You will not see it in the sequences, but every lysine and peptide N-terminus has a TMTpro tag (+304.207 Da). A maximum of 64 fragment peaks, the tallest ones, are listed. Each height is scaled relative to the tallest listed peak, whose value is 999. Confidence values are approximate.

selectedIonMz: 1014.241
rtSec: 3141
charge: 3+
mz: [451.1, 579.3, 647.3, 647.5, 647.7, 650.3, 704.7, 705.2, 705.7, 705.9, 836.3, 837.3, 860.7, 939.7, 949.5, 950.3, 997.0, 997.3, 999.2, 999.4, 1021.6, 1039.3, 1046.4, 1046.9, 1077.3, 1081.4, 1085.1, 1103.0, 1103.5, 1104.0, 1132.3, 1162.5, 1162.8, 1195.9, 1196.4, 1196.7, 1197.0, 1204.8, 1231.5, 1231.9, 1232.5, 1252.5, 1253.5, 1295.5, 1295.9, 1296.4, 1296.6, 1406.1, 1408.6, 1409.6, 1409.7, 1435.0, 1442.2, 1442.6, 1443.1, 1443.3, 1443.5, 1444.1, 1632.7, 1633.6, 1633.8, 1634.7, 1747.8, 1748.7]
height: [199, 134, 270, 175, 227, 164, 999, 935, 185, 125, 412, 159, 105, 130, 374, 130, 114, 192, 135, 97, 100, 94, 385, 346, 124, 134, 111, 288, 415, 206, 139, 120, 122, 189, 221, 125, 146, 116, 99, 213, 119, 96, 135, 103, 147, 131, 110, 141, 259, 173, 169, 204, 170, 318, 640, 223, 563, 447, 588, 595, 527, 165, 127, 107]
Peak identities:
y1: 451.1
y2: 579.3
y3: 650.3
y5: 836.3
y6: 949.5
y8: 1162.5
y13: 1632.7
y14: 1747.8
y17++: 1204.8
b6++: 647.3
b7: 1408.6
b7++: 704.7
b10++: 860.7
b12++: 939.7
b13++: 997.3
b14++: 1046.4
b15++: 1103.5
b18++: 1231.9
b19++: 1295.9
y5 iso1: 837.3
y6 iso1: 950.3
b7 iso1: 1409.6
y13 iso1: 1633.6
y14 iso1: 1748.7
Best candidate: IQSLKDDPSQSANVLGEAQK
Estimated probability: 0.99
Modified residues: only the fixed ones | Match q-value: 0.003 | Protein: Immunoglobulin G-binding protein A (spa, P38507) | Residues: 65-84 | Taxon: Staphylococcus aureus | Cleavage: one end was not made by the enzyme

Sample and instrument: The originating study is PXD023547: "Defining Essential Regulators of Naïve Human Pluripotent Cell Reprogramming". The sample comes from Homo sapiens. Experimental condition: material: pluripotent stem cell chromatin; extract: anti-PCGF3+5 chromatin immunoprecipitation (RIME). The proteins underwent trypsin digestion. Fragmentation by CID; spectra measured on Orbitrap Fusion Lumos. Fragment masses are of low resolution, good to about 0.5 m/z.